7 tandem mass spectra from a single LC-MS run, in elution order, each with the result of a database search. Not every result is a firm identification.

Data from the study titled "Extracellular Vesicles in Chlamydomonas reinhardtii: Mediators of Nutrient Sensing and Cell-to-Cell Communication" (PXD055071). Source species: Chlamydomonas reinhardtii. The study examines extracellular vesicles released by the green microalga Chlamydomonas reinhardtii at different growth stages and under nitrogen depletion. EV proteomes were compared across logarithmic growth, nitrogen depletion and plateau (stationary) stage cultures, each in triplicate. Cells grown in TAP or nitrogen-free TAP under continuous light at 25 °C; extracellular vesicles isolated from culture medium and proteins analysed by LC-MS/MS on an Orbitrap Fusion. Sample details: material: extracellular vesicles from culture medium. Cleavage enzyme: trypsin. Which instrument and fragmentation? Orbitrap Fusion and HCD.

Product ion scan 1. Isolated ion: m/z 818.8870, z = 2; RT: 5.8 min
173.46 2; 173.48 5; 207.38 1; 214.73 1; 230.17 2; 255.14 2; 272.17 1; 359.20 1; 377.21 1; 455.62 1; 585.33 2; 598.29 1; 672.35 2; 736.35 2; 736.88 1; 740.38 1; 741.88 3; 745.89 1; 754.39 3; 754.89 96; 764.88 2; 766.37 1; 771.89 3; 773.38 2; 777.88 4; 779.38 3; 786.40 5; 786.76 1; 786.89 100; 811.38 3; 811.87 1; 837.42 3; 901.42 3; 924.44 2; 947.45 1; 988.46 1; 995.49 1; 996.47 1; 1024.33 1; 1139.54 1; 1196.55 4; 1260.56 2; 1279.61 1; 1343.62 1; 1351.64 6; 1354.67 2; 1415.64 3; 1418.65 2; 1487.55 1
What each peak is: y(2) +PR 272.17, y(3) +S 359.20, y(9) 901.42, y(10) +S 988.46, y(14) 1260.56, b(1) +[+229.1629]-M[+15.9949] 377.21, b(6) 736.35, b(9) +PGG 947.45, y(2)-NH3 255.14, y(9)-CH4SO 837.42, y(11)-CH4SO 995.49, y(13)-CH4SO 1139.54, b(6)-CH4SO 672.35, parent-CH4SO²⁺ 786.89, intact tag 230.17
Peptide candidates: {"[+229.1629]-M[+15.9949]GGSASPGGPM[+15.9949]SSPR": "likely"}

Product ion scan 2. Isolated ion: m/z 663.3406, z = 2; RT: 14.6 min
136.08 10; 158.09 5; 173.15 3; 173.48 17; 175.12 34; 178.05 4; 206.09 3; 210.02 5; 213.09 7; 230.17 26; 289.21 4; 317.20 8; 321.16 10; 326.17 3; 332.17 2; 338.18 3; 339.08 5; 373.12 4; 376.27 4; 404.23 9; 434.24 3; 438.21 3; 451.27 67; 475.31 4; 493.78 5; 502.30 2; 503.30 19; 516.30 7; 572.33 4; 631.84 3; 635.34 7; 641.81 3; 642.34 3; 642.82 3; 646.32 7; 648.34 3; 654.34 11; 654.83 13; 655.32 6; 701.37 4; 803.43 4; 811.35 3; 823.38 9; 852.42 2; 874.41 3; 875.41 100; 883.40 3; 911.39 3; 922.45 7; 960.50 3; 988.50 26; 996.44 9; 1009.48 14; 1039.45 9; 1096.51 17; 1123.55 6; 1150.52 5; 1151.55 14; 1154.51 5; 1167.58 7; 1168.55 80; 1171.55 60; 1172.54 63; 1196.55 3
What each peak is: y(1) +R 175.12, y(2) +Y 338.18, y(3) +L 451.27, y(6) +C[+57.0215]PD 823.38, y(7) +V 922.45, y(8) +S 1009.48, b(1) +[+229.1629]-S 317.20, b(2) +S 404.23, b(3) +V 503.30, b(6) +C[+57.0215]PD 875.41, b(7) +L 988.50, b(8) +Y 1151.55, y(1)-NH3 158.09, y(2)-NH3 321.16, y(3)-NH3 434.24, y(5)-NH3 646.32, a(1) 289.21, a(3) 475.31, a(7) 960.50, parent-H2O²⁺ 654.34, parent-NH3²⁺ 654.83, int. PD 213.09, int. PDL 326.17, int. C[+57.0215]PD 373.12, imm Y 136.08, intact tag 230.17
Peptide candidates: {"[+229.1629]-SSVC[+57.0215]PDLYR": "very likely"}
Error: +1.4 ppm; Protein: Pherophorin domain-containing protein (CHLRE_03g192201v5, A0A2K3DYD2)

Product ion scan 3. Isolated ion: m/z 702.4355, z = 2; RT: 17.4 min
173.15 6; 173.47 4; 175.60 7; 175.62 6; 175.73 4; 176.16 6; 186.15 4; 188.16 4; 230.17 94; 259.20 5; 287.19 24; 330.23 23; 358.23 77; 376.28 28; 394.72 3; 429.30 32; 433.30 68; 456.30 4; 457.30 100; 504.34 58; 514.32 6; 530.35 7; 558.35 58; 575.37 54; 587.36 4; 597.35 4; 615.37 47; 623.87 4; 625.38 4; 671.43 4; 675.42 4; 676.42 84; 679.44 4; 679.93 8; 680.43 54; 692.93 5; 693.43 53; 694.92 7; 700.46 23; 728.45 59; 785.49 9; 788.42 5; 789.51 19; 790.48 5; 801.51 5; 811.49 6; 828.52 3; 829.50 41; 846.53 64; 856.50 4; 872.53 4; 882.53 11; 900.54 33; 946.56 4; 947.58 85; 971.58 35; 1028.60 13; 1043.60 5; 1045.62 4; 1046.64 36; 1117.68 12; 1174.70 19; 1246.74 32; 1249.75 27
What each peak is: y(1) +K[+229.1629] 376.28, y(2) +G 433.30, y(3) +A 504.34, y(4) +A 575.37, y(5) +T 676.42, y(7) +GL 846.53, y(8) +T 947.58, y(9) +V 1046.64, y(10) +A 1117.68, b(1) +[+229.1629]-G 287.19, b(2) +A 358.23, b(3) +V 457.30, b(4) +T 558.35, b(5) +G 615.37, b(6) +L 728.45, b(7) +T 829.50, b(8) +A 900.54, b(9) +A 971.58, b(10) +G 1028.60, y(7)-H2O 828.52, b(5)-H2O 597.35, b(7)-H2O 811.49, b(8)-H2O 882.53, a(1) 259.20, a(2) 330.23, a(3) 429.30, a(4) 530.35, a(6) 700.46, a(7) 801.51, parent-H2O²⁺ 693.43, intact tag 230.17
Peptide candidates: {"[+229.1629]-GAVTGLTAAGK[+229.1629]": "near certain"}
Error: +1.1 ppm

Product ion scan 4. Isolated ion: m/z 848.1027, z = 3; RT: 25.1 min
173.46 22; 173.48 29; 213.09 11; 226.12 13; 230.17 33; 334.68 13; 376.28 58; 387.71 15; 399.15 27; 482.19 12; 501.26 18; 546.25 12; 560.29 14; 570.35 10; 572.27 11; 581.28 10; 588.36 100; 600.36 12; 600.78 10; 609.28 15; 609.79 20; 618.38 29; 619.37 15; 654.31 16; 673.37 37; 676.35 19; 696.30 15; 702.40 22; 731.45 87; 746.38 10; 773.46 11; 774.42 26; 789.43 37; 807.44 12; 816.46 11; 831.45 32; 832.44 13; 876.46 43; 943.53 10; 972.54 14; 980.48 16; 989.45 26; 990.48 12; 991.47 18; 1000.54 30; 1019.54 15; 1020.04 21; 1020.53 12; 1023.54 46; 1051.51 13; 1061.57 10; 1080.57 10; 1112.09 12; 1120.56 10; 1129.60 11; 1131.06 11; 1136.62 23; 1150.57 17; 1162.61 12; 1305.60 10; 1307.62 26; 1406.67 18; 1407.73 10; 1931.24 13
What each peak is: y(1) +K[+229.1629] 376.28, y(3) +PD 588.36, y(4) +N 702.40, y(5) +S 789.43, y(6) +S 876.46, y(7) +F 1023.54, y(8) +L 1136.62, y(18)²⁺ 1020.53, b(4) 560.29, b(5) +L 673.37, b(6) +T 774.42, b(7) +G 831.45, b(8) +C[+57.0215] 991.47, b(12) 1307.62, b(13) +V 1406.67, y(3)-H2O 570.35, intact tag 230.17
Peptide candidates: {"[+229.1629]-GESGLTGC[+57.0215]TSGAVLFSSNPDK[+229.1629]": "near certain"}
Error: +3.0 ppm

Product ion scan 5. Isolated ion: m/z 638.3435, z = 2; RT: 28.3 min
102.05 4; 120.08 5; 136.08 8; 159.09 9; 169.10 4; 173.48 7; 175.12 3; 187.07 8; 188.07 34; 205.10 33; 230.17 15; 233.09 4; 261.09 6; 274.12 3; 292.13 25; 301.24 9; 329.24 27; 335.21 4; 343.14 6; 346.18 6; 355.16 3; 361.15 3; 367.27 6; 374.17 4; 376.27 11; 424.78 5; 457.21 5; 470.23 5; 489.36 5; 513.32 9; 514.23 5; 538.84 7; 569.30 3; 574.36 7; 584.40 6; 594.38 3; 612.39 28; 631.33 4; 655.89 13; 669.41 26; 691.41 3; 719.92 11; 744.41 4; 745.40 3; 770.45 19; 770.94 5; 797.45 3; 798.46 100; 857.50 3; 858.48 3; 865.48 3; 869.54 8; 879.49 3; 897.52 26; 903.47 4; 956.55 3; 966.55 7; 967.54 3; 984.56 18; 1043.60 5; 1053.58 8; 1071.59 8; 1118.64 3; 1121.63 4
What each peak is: y(1) +W 205.10, y(2) +S 292.13, b(1) +[+229.1629]-V 329.24, b(3) +PS 513.32, b(4) +V 612.39, b(5) +G 669.41, b(6) +E 798.46, b(7) +V 897.52, b(8) +S 984.56, b(9) +S 1071.59, y(2)-H2O 274.12, y(3)-H2O 361.15, b(4)-H2O 594.38, b(8)-H2O 966.55, b(9)-H2O 1053.58, a(1) 301.24, a(4) 584.40, a(9) 1043.60, int. GE 187.07, int. PSVGE 470.23, int. PSVGEV 569.30, imm E 102.05, imm W 159.09, intact tag 230.17
Peptide candidates: {"[+229.1629]-VPSVGEVSSW": "near certain"}
Error: +1.2 ppm; Protein: Fungal lipase-type domain-containing protein (CHLRE_17g735600v5, A0A2K3CRD1)

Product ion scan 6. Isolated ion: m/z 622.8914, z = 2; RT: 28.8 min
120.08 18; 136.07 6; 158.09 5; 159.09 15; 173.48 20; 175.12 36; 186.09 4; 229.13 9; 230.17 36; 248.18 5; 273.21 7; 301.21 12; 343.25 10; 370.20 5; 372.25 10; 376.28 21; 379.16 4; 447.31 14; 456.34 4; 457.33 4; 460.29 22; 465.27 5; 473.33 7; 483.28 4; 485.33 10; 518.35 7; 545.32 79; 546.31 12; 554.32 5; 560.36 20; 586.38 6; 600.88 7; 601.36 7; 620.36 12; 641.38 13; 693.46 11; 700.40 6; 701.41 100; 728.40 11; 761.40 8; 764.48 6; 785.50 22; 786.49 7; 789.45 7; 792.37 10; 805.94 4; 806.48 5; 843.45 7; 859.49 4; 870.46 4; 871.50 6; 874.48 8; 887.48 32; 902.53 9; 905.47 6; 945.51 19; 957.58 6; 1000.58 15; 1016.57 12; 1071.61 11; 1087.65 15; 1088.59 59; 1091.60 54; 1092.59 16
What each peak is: y(1) +R 175.12, y(4) +ATI 460.29, y(7) +TLD 789.45, y(8) +L 902.53, b(1) +[+229.1629]-L 343.25, b(2) +L 456.34, b(5) +TLD 785.50, b(7) +AT 957.58, y(1)-NH3 158.09, intact tag 230.17
Peptide candidates: {"[+229.1629]-LLTLDATIR": "likely"}

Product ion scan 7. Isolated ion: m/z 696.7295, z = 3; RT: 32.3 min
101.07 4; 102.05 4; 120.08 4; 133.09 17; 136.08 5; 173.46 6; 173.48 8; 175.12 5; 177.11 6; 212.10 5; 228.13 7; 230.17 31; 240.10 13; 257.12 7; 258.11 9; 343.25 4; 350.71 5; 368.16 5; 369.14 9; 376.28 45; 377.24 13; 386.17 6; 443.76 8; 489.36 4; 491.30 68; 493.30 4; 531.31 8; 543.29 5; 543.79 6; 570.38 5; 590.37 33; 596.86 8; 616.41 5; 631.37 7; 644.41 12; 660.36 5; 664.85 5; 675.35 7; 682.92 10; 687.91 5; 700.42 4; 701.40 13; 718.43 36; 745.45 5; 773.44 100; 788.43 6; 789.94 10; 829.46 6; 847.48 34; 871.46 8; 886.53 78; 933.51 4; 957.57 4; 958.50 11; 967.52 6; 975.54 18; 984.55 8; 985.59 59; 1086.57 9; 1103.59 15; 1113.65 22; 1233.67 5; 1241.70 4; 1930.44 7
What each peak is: y(1) +K[+229.1629] 376.28, y(2) +D 491.30, y(3) +V 590.37, y(4) +Q 718.43, y(5) +E 847.48, y(6) +Q 975.54, y(7) +Q 1103.59, b(1) +[+229.1629]-F 377.24, b(3) +PG 531.31, b(5) +LE 773.44, b(6) +L 886.53, b(7) +V 985.59, b(8) +Q 1113.65, b(9) +Q 1241.70, y(4)-H2O 700.42, y(4)-NH3 701.40, y(4)-H2O²⁺ 350.71, y(5)-H2O 829.46, y(6)-NH3 958.50, y(7)-NH3 1086.57, y(7)-H2O²⁺ 543.29, a(5) 745.45, int. VQ 228.13, int. QE-H2O 240.10, int. QQ 257.12, int. QE 258.11, int. QQE-H2O 368.16, int. QQE 386.17, imm Q 101.07, imm E 102.05, imm F 120.08, intact tag 230.17, y(7)-H2O²⁺ iso1 543.79
Peptide candidates: {"[+229.1629]-FPGLELVQQEQVDK[+229.1629]": "near certain"}
Error: -0.1 ppm